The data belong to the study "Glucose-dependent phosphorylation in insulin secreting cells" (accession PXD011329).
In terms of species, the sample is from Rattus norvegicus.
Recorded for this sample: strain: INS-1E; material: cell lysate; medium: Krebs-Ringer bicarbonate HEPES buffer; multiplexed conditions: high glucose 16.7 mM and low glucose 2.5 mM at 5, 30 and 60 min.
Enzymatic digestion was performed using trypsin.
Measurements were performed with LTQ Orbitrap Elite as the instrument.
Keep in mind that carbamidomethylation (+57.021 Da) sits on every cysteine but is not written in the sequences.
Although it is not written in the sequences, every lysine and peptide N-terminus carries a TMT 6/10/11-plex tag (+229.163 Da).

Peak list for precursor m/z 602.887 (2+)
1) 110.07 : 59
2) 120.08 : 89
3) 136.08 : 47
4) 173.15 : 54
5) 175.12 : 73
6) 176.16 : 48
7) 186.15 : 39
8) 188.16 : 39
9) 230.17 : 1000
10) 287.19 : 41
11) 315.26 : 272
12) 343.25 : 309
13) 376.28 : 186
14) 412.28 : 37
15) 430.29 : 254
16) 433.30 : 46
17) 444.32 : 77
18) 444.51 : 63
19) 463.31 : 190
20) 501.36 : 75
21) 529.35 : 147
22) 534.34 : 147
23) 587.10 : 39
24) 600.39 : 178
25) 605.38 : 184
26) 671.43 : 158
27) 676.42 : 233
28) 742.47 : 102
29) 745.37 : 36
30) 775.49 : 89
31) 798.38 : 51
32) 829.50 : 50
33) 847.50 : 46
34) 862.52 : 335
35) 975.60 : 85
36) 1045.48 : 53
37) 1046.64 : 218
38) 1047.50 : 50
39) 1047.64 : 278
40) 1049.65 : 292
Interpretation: ISVAAASK
ID confidence: confident
Molecular formula: C48[13C]8H99N11[15N]2O15
Calculated mass: 1203.7593 Da
Matched intensity: 68%
Bond coverage: 7 of 7
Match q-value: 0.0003
What each peak is:
- 230.17: intact tag
- 315.26: a1
- 343.25: b1
- 376.28: y1
- 412.28: b2-H2O
- 430.29: b2
- 463.31: y2
- 501.36: a3
- 529.35: b3
- 534.34: y3
- 600.39: b4
- 605.38: y4
- 671.43: b5
- 676.42: y5
- 742.47: b6
- 775.49: y6
- 829.50: b7
- 862.52: y7